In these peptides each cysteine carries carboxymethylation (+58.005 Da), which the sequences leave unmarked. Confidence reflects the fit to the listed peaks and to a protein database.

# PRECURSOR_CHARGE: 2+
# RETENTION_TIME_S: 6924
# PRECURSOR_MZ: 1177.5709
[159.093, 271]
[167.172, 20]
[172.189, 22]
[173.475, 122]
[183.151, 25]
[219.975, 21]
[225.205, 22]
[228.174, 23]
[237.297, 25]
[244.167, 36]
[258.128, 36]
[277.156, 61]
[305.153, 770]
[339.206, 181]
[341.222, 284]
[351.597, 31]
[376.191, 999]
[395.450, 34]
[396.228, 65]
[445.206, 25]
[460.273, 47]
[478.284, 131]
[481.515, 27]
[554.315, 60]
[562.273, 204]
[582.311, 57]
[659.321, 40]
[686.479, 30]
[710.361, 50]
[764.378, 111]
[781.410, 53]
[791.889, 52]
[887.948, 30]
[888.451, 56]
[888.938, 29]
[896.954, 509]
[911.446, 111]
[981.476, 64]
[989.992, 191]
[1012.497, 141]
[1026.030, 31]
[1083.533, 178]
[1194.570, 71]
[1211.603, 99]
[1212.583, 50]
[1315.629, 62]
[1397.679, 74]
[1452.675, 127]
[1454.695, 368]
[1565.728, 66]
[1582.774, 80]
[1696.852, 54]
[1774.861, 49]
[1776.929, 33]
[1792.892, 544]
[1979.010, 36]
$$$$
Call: (+27.99)-YIAWPLQGWQATFGGGDHPPK
P(correct): 0.90
Modifications: formylation on the N-terminus; Elemental formula: C112H152N28O29; Error: -0.3 ppm; Bonds covered: 15 of 20; Source protein: Glutathione S-transferase class-mu 26 kDa isozyme (P08515); Protein's organism: Schistosoma japonicum; Observed mass: 2353.127 Da; Order not fixed by the main ion series: Y1-I2, G14-D17, P20-K21
Peak identities: Imm-W at 159.093, y2 at 244.167, internal AW at 258.128, a2 at 277.156, b2 at 305.153, internal PLQ at 339.206, y3 at 341.222, b3 at 376.191, internal PLQG at 396.228, y4-H2O at 460.273, y4 at 478.284, b4 at 562.273, internal PLQGW at 582.311, b5 at 659.321, y8 at 764.378, y15^2+ at 791.889, y17-H2O^2+ at 887.948, y17-H2O^2+ iso1 at 888.451, y17^2+ at 896.954, y9 at 911.446, y18-NH3^2+ at 981.476, y18^2+ at 989.992, y10 at 1012.497, y11 at 1083.533, y12-NH3 at 1194.570, y12 at 1211.603, y13 at 1397.679, y14 at 1454.695, y15-NH3 at 1565.728, y17 at 1792.892

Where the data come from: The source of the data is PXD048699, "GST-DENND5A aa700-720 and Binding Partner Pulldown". The analysed material came from Rattus norvegicus. Peptides were generated by digestion with trypsin. What were the spectra measured on? Orbitrap Fusion.